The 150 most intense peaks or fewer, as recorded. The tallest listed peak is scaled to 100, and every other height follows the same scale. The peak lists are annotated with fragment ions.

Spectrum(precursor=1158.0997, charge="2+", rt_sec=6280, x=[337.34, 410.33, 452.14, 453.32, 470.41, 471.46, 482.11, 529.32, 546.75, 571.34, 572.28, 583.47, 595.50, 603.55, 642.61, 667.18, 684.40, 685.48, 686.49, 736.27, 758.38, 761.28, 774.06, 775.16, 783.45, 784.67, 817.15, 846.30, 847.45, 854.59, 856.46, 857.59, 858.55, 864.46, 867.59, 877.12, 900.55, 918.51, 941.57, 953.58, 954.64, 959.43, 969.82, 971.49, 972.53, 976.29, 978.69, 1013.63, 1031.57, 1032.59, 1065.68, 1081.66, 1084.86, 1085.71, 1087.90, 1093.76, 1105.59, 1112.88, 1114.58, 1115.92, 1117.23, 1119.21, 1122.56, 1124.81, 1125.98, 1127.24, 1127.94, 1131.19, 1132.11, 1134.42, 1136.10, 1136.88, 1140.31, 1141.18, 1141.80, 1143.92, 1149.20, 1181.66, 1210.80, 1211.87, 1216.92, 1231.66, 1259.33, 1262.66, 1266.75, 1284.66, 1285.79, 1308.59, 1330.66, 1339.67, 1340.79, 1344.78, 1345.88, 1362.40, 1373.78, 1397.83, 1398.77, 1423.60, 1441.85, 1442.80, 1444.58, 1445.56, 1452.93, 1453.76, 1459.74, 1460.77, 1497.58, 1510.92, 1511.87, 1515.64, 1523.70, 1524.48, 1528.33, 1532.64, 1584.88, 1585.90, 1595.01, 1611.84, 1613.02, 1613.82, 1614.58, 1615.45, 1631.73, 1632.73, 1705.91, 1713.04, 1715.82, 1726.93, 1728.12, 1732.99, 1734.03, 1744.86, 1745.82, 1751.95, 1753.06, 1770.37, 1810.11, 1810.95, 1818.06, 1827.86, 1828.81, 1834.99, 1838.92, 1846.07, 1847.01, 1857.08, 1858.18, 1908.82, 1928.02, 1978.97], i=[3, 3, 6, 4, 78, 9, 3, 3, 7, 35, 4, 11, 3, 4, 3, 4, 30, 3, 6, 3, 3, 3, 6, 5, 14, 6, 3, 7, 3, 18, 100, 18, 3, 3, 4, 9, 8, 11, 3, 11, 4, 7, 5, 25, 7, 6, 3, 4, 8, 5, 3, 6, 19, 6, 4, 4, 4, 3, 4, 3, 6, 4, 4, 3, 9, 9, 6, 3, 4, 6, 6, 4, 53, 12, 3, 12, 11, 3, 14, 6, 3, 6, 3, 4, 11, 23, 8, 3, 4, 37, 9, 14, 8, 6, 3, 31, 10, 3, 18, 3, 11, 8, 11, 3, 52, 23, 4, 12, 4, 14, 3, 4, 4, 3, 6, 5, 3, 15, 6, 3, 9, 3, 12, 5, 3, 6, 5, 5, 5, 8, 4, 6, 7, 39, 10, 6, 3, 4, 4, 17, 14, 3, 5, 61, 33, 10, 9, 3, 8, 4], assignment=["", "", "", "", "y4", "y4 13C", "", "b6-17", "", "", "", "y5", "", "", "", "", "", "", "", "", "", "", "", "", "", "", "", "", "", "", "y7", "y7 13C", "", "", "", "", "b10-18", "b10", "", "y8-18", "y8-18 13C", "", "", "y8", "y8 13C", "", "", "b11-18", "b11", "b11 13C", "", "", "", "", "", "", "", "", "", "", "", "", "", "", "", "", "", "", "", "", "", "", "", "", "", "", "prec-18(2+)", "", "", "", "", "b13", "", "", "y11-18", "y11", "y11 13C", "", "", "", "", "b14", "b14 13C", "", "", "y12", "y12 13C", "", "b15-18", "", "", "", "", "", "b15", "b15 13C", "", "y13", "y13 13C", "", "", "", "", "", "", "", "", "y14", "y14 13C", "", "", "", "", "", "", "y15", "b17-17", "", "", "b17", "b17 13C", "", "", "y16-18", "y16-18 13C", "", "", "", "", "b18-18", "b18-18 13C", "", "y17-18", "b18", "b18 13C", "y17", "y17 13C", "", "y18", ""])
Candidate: KDGSASGTTLLEALDC[Carbamidomethyl]ILPPTR (secure)
PTMs: carbamidomethylation on C16; Elemental formula: C98H167N27O35S; Error: +0.4 ppm; Intensity explained: 53%; Protein's organism: Mus musculus; Measured neutral mass: 2314.185 Da

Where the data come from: Material from Mus musculus was analysed. The sample: strain: TtT/GF; material: cultured cells; silac mix: vehicle (light) and TGFβ (heavy); fraction: fraction 4. Protein cleavage by trypsin. Source instrument: LTQ Orbitrap. Expect fragment mass errors of up to 0.5 m/z.